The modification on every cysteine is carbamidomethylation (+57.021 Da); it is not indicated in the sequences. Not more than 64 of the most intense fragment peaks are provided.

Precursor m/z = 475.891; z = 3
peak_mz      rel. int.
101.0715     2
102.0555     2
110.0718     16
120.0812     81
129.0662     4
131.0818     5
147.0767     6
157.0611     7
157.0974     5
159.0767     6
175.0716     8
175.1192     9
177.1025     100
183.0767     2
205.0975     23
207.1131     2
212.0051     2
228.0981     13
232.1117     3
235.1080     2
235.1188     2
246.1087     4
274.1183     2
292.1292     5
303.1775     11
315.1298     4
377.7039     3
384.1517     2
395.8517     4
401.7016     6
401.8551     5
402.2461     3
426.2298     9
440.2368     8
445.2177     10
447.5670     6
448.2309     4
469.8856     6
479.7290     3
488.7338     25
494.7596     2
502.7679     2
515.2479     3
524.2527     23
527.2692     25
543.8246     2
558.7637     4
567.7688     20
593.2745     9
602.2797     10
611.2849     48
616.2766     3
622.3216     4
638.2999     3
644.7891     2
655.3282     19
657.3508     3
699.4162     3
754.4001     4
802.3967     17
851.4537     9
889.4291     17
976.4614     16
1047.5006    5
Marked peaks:
y1: 175.1192
y2: 303.1775
y3: 440.2368
y4: 527.2692
y5: 655.3282
y6: 802.3967
y6^2+: 401.7016
y7: 889.4291
y7^2+: 445.2177
y8: 976.4614
y8^2+: 488.7338
y9: 1047.5006
y9^2+: 524.2527
y10^2+: 567.7688
y11^2+: 611.2849
b2: 205.0975
b3: 292.1292
y5-NH3: 638.2999
y8-H2O^2+: 479.7290
y9-H2O^2+: 515.2479
y10-H2O^2+: 558.7637
y11-H2O^2+: 602.2797
b3-H2O: 274.1183
a2: 177.1025
precursor-H2O^3+: 469.8856
int. SA-CO: 131.0818
int. SS-CO: 147.0767
int. SS-H2O: 157.0611
int. SA: 159.0767
int. SS: 175.0716
int. FS-CO: 207.1131
int. SSA-H2O: 228.0981
int. FS: 235.1080
int. SSA: 246.1087
immonium Q: 101.0715
immonium H: 110.0718
immonium F: 120.0812
First choice: GFSSASSFQSHQR
Match confidence: 0.99
Mods: none; Elemental formula: C60H88N20O21; Theoretical neutral mass: 1424.6433 Da; Explained intensity: 85%; From protein: Zinc finger protein 235 (ZNF235, Q14590); Residues: 495-507; Species: Homo sapiens; Order not fixed by the main ion series: G1-F2

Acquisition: Sample source (organism): Homo sapiens. Recorded for this sample: strain: U2OS; material: cells; method: Q Exactive HF; fraction: F5. Enzyme used for proteolysis: trypsin. The data were collected using HCD fragmentation.